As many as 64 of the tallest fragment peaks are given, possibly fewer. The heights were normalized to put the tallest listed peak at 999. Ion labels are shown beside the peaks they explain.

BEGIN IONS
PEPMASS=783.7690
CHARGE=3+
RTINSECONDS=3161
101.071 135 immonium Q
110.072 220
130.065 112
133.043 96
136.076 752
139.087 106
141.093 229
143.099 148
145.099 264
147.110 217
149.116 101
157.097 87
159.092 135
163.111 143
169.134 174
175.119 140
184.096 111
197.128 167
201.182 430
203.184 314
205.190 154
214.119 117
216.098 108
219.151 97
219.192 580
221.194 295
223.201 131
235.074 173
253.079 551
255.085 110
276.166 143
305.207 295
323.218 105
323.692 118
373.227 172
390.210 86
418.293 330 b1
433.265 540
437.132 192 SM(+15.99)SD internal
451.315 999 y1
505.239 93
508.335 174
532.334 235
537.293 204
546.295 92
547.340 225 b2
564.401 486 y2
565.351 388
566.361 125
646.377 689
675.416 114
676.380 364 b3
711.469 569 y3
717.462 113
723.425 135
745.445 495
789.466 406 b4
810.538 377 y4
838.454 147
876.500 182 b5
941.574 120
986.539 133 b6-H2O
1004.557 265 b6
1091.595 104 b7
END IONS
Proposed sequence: (+304.21)-LEELSQSM(+15.99)SDVVFLK(+304.21) - 0.99
Modifications: an iTRAQ 8-plex tag on the N-terminus, oxidation on M8 and an iTRAQ 8-plex tag on K15; Theoretical neutral mass: 2348.2759 Da; Error: +4.0 ppm; Precursor neutral mass: 2348.285 Da

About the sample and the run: Species sampled: Penaeus vannamei. The sample: material: hepatopancreas; treatment: white spot syndrome virus infection; time: 12 h post infection. Protease for the digest: trypsin. MS used: Q Exactive HF.